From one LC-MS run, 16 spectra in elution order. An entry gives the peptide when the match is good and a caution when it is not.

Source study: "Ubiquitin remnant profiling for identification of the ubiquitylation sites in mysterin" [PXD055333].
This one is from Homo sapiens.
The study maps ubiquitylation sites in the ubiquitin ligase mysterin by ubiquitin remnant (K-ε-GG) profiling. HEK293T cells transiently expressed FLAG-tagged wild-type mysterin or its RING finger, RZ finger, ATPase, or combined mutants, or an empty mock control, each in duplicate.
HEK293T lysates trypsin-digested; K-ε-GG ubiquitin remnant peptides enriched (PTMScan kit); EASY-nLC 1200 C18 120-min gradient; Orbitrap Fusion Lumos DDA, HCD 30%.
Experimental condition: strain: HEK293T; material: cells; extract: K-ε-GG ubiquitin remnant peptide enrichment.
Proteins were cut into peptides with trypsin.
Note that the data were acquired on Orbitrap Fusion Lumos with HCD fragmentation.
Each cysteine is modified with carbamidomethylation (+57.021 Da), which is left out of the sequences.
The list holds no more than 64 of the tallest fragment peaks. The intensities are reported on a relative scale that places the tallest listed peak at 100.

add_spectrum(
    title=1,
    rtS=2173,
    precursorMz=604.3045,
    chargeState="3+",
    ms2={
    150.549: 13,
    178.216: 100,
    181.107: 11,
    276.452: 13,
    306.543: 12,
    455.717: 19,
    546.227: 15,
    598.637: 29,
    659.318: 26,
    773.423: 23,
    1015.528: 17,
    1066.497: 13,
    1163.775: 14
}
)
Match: RMEELHNQEVQK(+114.04)R
Certainty: 90%
Modified residues: a diglycine remnant of ubiquitin on K12
Explained intensity: 43%
Stretches of unproven order: R1-E4, E9-R13
Identified fragments: b7²⁺ 455.717, b4 546.227, parent-NH3³⁺ 598.637, b5 659.318, y5 773.423, y7 1015.528

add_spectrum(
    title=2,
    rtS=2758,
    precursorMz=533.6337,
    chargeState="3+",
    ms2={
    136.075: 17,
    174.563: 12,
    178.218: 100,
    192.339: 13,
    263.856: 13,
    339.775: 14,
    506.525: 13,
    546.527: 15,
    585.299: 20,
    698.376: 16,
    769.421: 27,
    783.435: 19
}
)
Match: RVAEELALEQAK(+114.04)K
Certainty: 80%
Alternative assignments: RVAEELALEQAKK(+114.04), probability 5%
Identified fragments (top candidate): b5 585.299, b6 698.376, b7 769.421

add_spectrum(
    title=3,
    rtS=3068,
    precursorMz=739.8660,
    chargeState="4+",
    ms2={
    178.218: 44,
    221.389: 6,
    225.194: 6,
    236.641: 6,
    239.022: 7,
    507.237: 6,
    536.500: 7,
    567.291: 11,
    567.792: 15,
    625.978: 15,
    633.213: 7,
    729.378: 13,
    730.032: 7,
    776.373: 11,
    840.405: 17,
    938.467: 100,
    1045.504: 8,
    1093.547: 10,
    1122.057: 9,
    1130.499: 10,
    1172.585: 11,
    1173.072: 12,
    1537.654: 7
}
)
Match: GAEAANVTGPGGVPVQGSK(+114.04)YAADRNHYR
Certainty: 60%
Identified fragments: y15³⁺ 625.978, y19³⁺ 729.378, y12²⁺ 776.373, y13²⁺ 840.405, y15²⁺ 938.467, y19²⁺ 1093.547, y20²⁺ 1122.057, y21²⁺ 1172.585

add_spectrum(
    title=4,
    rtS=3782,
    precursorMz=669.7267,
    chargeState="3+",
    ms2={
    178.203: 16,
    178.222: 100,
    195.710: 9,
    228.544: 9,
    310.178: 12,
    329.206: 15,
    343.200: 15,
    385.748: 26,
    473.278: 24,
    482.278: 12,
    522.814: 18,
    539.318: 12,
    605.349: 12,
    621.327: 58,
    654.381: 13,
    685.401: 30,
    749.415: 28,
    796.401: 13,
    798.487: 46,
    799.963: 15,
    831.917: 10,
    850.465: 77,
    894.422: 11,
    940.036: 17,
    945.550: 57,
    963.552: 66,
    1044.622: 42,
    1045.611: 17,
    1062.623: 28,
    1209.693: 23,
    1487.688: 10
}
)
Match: KSK(+114.04)NILFVITKPDVYK
Certainty: 90%
Alternative assignments: K(+114.04)SKNILFVITKPDVYK, probability 5%
Modified residues: a diglycine remnant of ubiquitin on K3
Explained intensity: 71%
Stretches of unproven order: S2-I5, P12-D13, Y15-K16
Identified fragments (top candidate): y2 310.178, b5²⁺ 343.200, b7²⁺ 473.278, y8²⁺ 482.278, b8²⁺ 522.814, y10²⁺ 605.349, y5 621.327, b5 685.401, y6 749.415, b6 798.487, b13²⁺ 799.963, y7 850.465, y15²⁺ 940.036, b7 945.550, y8 963.552, b8 1044.622, y9-NH3 1045.611, y9 1062.623, y10 1209.693

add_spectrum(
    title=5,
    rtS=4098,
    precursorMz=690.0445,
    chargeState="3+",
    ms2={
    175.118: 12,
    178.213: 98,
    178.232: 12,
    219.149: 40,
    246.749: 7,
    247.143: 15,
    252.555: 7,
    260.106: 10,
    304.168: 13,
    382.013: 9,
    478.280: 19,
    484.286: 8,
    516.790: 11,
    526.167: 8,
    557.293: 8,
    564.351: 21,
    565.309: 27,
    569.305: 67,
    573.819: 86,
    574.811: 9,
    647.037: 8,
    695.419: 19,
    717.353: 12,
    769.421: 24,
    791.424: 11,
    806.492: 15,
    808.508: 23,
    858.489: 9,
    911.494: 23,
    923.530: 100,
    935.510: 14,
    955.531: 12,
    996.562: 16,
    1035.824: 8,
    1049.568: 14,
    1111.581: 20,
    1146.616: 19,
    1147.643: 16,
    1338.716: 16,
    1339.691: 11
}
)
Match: VFGALK(+114.04)GAVDGGLSIPHSTK
Certainty: 90%
Modified residues: a diglycine remnant of ubiquitin on K6
Explained intensity: 31%
Stretches of unproven order: V1-F2, A4-K6, G7-A8, G12-L13, S14-I15, P16-K20
Identified fragments: a2 219.149, b2 247.143, b3 304.168, b11²⁺ 565.309, y5 569.305, y7 769.421, b8 858.489, y18²⁺ 911.494, y10 996.562, y11 1111.581, y14 1338.716

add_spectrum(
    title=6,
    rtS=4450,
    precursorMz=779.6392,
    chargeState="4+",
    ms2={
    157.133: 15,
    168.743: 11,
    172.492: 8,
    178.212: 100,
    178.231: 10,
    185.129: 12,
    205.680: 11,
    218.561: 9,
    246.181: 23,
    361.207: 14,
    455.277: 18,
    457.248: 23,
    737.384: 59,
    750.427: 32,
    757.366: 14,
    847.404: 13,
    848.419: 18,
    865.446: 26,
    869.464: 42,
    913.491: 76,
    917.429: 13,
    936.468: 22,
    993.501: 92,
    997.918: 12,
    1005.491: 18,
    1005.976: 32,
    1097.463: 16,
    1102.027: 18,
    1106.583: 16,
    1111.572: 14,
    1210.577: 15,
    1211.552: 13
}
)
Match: ALNRPPTYPTK(+114.04)YFGCELGAQTQFDVK
Certainty: 90%
Modified residues: a diglycine remnant of ubiquitin on K11
Explained intensity: 59%
Stretches of unproven order: A1-L2, N3-R4, P5-T7, P9-E16, T21-F23, V25-K26
Identified fragments: a2 157.133, b2 185.129, y2 246.181, y3 361.207, b4 455.277, b8²⁺ 457.248, y6 737.384, b7 750.427, y7-NH3 848.419, y7 865.446, b8 913.491, y8 936.468, y9 993.501, b16²⁺ 1005.491, y18²⁺ 1102.027, y10 1106.583

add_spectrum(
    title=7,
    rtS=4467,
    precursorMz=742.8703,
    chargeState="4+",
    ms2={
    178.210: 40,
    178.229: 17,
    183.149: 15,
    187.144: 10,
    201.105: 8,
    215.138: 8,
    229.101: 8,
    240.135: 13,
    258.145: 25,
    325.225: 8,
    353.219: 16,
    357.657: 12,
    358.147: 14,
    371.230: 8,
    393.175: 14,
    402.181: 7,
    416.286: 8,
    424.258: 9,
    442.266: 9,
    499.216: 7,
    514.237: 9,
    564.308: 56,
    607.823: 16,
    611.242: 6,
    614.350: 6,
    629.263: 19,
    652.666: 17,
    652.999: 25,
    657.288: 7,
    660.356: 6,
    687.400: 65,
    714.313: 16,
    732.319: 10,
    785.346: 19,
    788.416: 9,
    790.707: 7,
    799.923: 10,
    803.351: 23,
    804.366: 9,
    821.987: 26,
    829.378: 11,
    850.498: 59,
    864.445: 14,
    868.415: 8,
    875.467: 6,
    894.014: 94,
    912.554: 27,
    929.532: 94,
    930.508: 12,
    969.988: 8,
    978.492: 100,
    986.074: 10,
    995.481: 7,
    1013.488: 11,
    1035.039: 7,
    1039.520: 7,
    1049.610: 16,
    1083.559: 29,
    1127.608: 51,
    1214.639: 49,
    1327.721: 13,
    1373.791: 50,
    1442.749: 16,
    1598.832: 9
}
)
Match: ATESGAQSAPLPMEGVDISPK(+114.04)QDEGVLK
Certainty: 90%
Modified residues: a diglycine remnant of ubiquitin on K21
Explained intensity: 41%
Stretches of unproven order: A1-S8, P12-M13, G15-V16, P20-K21, D23-E24, G25-K28
Identified fragments: y4 416.286, b6-H2O 499.216, y9²⁺ 564.308, y10²⁺ 607.823, internal PMEGVD 629.263, y17³⁺ 652.666, y17³⁺ 13C 652.999, y6 660.356, b8-H2O 714.313, b8 732.319, b9-H2O 785.346, y7 788.416, y14²⁺ 799.923, b9 803.351, y15²⁺ 864.445, y17²⁺ 978.492, b11-H2O 995.481, b11 1013.488, y18²⁺ 1035.039, y19²⁺ 1083.559, y9 1127.608, y10 1214.639, y11 1327.721, y12 1442.749, y14 1598.832

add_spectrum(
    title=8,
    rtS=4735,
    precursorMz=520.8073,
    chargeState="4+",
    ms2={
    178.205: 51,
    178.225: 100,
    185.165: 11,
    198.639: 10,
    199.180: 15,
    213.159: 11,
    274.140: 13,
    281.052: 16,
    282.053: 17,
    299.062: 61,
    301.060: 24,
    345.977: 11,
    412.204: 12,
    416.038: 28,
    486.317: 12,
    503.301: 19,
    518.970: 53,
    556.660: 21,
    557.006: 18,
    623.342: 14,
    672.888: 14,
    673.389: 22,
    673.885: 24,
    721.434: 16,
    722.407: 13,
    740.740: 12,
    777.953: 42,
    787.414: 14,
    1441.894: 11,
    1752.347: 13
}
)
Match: EAVILPIK(+114.04)FPHLFTGKR
Certainty: 80%
Alternative assignments: EAVILPIKFPHLFTGK(+114.04)R, probability 10%
Identified fragments (top candidate): internal IK(+114.04)F 503.301, y12³⁺ 518.970, y13³⁺ 556.660, y10²⁺ 672.888, y10²⁺ 13C 673.389, y10²⁺ 13C2 673.885, y6 721.434, y12²⁺ 777.953

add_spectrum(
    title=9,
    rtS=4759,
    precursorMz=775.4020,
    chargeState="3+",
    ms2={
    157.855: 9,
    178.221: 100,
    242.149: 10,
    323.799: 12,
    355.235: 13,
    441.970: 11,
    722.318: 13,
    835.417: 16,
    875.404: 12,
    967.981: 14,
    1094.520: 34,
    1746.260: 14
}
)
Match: LQLVK(+114.04)EEYITSALESTEEK
Certainty: 90%
Modified residues: a diglycine remnant of ubiquitin on K5
Explained intensity: 27%
Stretches of unproven order: L1-Q2, V4-I9, T10-L13, E14-K19
Identified fragments: b2 242.149, b3 355.235, y6 722.318, y10 1094.520

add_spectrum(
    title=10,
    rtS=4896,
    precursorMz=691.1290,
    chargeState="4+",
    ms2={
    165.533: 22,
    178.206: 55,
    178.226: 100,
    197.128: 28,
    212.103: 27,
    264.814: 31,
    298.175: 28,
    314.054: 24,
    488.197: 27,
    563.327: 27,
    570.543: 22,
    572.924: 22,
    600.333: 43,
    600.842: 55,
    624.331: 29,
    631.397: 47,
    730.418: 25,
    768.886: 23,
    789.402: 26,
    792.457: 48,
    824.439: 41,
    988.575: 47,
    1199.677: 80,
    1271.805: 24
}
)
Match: LTTPVFGK(+114.04)GVAYDVPNPVFLEQKK
Certainty: 60%
Identified fragments: b2-H2O 197.128, b3-H2O 298.175, y10²⁺ 600.333, y6 792.457, y14²⁺ 824.439, y8 988.575, y10 1199.677

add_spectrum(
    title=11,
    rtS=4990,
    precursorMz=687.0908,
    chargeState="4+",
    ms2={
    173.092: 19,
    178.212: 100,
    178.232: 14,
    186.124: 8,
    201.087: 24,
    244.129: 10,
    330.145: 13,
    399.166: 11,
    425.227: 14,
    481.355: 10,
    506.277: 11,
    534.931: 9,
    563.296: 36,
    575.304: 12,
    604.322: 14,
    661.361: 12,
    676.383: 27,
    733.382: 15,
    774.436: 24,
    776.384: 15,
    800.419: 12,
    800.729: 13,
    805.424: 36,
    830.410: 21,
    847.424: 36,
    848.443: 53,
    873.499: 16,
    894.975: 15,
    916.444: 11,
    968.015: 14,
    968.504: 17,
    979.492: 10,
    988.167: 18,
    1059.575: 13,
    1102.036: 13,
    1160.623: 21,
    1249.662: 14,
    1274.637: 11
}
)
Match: EAFSLFDKDGDGTITTK(+114.04)ELGTVMR
Certainty: 55%
Alternative assignments: EAFSLFDK(+114.04)DGDGTITTKELGTVMR, probability 35%
Identified fragments (top candidate): a2 173.092, b2 201.087, b3-H2O 330.145, y4 506.277, y5 563.296, y6 676.383, y7 805.424, y17²⁺ 968.504, y10 1249.662

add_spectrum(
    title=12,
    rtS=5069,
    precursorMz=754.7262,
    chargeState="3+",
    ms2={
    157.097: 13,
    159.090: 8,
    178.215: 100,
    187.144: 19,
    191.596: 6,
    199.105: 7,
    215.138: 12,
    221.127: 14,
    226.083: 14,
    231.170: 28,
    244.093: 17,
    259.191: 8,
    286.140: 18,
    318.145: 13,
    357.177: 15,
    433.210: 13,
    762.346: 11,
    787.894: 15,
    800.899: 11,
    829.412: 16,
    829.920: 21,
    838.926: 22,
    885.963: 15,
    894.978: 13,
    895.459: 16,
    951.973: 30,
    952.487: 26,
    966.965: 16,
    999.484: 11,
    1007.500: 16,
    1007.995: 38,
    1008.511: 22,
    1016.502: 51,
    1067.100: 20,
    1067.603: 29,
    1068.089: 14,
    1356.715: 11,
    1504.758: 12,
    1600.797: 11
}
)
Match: VGEFSGANK(+114.04)EKLEATINELV
Certainty: 50%
Alternative assignments: VGEFSGANKEK(+114.04)LEATINELV, probability 40%
Identified fragments (top candidate): b2 157.097, y2 231.170, b3 286.140, internal INE 357.177, b4 433.210, b8 762.346, b14²⁺ 787.894, b15-H2O²⁺ 829.412, b15-H2O²⁺ 13C 829.920, b16-H2O²⁺ 885.963, b17²⁺ 951.973, b18-H2O²⁺ 1007.500, b18-NH3²⁺ 1007.995, b18²⁺ 1016.502

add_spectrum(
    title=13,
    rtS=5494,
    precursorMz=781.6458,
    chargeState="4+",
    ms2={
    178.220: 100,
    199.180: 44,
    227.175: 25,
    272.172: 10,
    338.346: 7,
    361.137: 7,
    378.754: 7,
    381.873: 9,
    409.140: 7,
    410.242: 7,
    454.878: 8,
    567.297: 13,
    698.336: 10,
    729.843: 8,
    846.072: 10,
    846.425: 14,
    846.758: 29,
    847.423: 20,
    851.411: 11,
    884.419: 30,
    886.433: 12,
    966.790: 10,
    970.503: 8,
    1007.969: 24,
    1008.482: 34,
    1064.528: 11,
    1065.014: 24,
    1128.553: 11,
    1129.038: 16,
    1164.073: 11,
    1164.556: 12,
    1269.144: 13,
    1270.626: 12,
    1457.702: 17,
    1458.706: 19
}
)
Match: LLASSDPLAQIAEDK(+114.04)PYAELWMGTHPR
Certainty: 90%
Modified residues: a diglycine remnant of ubiquitin on K15
Explained intensity: 50%
Stretches of unproven order: A3-D6, P7-L8, A12-K15, P16-L20, G23-H25, P26-R27
Identified fragments: a2 199.180, b2 227.175, y2 272.172, internal ASSD 361.137, internal PLAQ 410.242, y5 567.297, y6 698.336, y21³⁺ 846.425, y21³⁺ 13C 846.758, y7 884.419, y16²⁺ 1007.969, y17²⁺ 1064.528, y18²⁺ 1128.553, y19²⁺ 1164.073, y21²⁺ 1269.144, b22-NH3²⁺ 1270.626, y12 1457.702, y12 13C 1458.706

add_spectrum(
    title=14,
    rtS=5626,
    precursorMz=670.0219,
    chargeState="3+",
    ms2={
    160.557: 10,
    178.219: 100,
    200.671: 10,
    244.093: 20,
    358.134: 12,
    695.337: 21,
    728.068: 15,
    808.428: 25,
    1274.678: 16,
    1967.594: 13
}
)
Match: DQNIFVQK(+114.04)LLGQFSEK
Certainty: 90%
Modified residues: a diglycine remnant of ubiquitin on K8
Explained intensity: 39%
Stretches of unproven order: D1-Q2, I4-L9, G11-K16
Identified fragments: b2 244.093, b3 358.134, y6 695.337, y7 808.428, y10-NH3 1274.678

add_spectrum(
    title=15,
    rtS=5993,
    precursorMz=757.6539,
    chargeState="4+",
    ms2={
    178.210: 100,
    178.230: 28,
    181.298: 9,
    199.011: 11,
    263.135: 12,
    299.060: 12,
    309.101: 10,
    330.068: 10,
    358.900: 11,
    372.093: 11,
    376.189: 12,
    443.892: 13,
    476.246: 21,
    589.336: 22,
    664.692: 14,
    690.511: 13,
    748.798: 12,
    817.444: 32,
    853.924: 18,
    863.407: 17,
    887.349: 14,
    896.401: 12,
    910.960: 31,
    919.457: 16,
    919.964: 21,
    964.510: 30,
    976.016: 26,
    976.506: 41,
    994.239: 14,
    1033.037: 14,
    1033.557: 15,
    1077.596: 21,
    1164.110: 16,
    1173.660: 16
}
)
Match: NPDFK(+114.04)GGVSVAGHSLGSLILFDILSNQK
Certainty: 60%
Identified fragments: internal LFD 376.189, y4 476.246, y5 589.336, y7 817.444, b17-H2O²⁺ 853.924, b18-NH3²⁺ 910.960, b18²⁺ 919.457, b18²⁺ 13C 919.964, y8 964.510, b19²⁺ 976.016, y9 1077.596, y10-NH3 1173.660

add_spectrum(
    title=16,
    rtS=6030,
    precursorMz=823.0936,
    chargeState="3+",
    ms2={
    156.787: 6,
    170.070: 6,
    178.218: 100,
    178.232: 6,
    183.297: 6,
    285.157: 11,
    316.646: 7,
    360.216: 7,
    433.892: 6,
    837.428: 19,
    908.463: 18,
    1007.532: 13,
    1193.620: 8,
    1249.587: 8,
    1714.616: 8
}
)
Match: GVQYLNEIK(+114.04)DSVVAGFQWATK
Certainty: 90%
Modified residues: a diglycine remnant of ubiquitin on K9
Explained intensity: 26%
Stretches of unproven order: G1-Q3, Y4-V12, G15-K21
Identified fragments: b3 285.157, y7 837.428, y8 908.463, y9 1007.532